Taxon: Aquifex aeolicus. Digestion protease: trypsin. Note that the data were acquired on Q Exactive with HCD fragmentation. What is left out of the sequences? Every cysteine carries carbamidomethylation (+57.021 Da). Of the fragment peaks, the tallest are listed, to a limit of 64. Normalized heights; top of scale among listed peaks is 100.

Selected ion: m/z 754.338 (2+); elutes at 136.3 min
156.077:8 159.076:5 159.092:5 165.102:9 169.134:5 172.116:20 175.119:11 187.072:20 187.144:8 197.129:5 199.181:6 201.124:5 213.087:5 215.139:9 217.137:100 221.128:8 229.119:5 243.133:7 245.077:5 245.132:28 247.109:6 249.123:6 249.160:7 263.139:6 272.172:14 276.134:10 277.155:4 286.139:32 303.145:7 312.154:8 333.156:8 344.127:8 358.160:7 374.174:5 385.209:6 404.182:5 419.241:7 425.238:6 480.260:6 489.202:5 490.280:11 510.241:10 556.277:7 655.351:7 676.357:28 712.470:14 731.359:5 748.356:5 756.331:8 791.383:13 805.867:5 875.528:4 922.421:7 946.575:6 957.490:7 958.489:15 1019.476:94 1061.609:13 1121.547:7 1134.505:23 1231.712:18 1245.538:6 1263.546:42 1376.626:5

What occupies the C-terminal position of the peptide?
Arginine (R)

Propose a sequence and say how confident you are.
MIEDPMDWAFPR (very high, 99%)

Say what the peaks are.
{"159.092": "immonium W", "175.119": "y1", "213.087": "internal-DP", "215.139": "internal-IE-CO", "217.137": "a2", "243.133": "internal-IE", "245.077": "internal-ED", "245.132": "b2", "272.172": "y2", "344.127": "internal-DPM", "358.160": "internal-IED", "374.174": "b3", "419.241": "y3", "489.202": "b4", "490.280": "y4", "510.241": "y8^2", "676.357": "y5", "791.383": "y6", "922.421": "y7", "1019.476": "y8", "1134.505": "y9", "1245.538": "y10-H2O", "1263.546": "y10", "1376.626": "y11"}

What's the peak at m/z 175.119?
The signal at m/z 175.119 is annotated y1: the last residue (R), charge 1+.